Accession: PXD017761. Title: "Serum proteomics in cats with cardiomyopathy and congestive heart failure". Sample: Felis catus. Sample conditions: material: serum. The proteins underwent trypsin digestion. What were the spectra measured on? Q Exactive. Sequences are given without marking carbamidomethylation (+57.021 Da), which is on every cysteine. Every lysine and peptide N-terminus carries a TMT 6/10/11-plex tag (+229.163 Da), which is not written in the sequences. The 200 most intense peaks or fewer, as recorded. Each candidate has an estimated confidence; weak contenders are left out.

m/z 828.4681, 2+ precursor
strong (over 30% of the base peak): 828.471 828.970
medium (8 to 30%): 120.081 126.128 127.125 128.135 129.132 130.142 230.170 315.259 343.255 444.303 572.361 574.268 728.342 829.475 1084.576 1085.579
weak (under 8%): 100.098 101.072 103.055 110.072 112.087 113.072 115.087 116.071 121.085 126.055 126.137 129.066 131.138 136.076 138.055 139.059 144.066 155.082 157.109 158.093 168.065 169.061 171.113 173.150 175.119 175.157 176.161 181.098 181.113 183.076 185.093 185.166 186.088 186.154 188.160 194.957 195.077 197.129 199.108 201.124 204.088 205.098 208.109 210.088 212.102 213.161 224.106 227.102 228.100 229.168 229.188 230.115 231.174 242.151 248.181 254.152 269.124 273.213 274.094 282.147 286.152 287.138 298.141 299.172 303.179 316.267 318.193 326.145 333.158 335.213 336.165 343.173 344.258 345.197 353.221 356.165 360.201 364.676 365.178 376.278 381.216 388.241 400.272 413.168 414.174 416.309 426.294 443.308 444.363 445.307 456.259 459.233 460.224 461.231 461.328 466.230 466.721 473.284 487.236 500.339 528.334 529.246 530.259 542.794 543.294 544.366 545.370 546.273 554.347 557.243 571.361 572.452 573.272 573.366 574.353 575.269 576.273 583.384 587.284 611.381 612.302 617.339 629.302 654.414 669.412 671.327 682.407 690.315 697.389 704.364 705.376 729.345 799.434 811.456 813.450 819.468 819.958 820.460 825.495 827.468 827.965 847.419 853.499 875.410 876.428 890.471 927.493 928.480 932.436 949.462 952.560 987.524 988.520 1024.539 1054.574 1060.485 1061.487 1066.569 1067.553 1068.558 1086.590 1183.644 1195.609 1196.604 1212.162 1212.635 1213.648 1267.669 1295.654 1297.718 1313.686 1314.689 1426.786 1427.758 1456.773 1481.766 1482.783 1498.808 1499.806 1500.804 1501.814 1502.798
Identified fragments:
* 175.119 = y_1+ +R
* 303.179 = y_2+ +Q
* 360.201 = y_3+ +G
* 473.284 = y_4+ +L
* 617.339 = y_6+ +GS
* 704.364 = y_7+ +S
* 890.471 = y_9+ +SV
* 987.524 = y_10+ +P
* 1084.576 = y_11+ +P
* 542.794 = y_11++
* 1212.635 = y_12+ +Q
* 1313.686 = y_13+ +T
* 343.255 = b_1+ +L
* 444.303 = b_2+ +T
* 572.361 = b_3+ +Q
* 669.412 = b_4+ +P
* 853.499 = b_6+ +PS
* 952.560 = b_7+ +V
* 1183.644 = b_10+ +SGS
* 157.109 = y_1-H2O+
* 158.093 = y_1-NH3+
* 286.152 = y_2-NH3+
* 343.173 = y_3-NH3+
* 456.259 = y_4-NH3+
* 1066.569 = y_11-H2O+
* 1067.553 = y_11-NH3+
* 1195.609 = y_12-NH3+
* 426.294 = b_2-H2O+
* 554.347 = b_3-H2O+
* 315.259 = a_1+
* 416.309 = a_2+
* 544.366 = a_3+
* 819.468 = parent-H2O++
* 819.958 = parent-NH3++
* 828.471 = parent++
* 171.113 = int LG
* 185.093 = int PS
* 186.088 = int GQ
* 201.124 = int SL
* 212.102 = int TQ-H2O
* 230.115 = int TQ
* 282.147 = int PPS
* 299.172 = int LGQ
* 381.216 = int PPSV
* 101.072 = Imm-Q
* 112.087 = Imm-R-NH3
* 230.170 = cleaved tag
* 126.128 = reporter ion
* 126.137 = reporter ion
* 127.125 = reporter ion
* 128.135 = reporter ion
* 129.132 = reporter ion
* 130.142 = reporter ion
* 131.138 = reporter ion
* 231.174 = cleaved tag 13C
* 344.258 = b_1+ 13C
* 445.307 = b_2+ 13C
* 543.294 = y_11++ 13C
* 545.370 = a_3+ 13C
* 573.366 = b_3+ 13C
* 820.460 = parent-NH3++ 13C
* 828.970 = parent++ 13C
* 829.475 = parent++ 13C2
* 988.520 = y_10+ 13C
* 1068.558 = y_11-NH3+ 13C
* 1085.579 = y_11+ 13C
* 1086.590 = y_11+ 13C2
* 1196.604 = y_12-NH3+ 13C
* 1213.648 = y_12+ 13C
* 1314.689 = y_13+ 13C
Peptide call: LTQPPSVSGSLGQR 99%
Molecular formula: C68[13C]4H123N20[15N]O23; Precursor mass error: +0.7 ppm; Explained intensity: 73%; Backbone bonds with an ion: 12 of 13; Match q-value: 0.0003; Observed mass: 1654.922 Da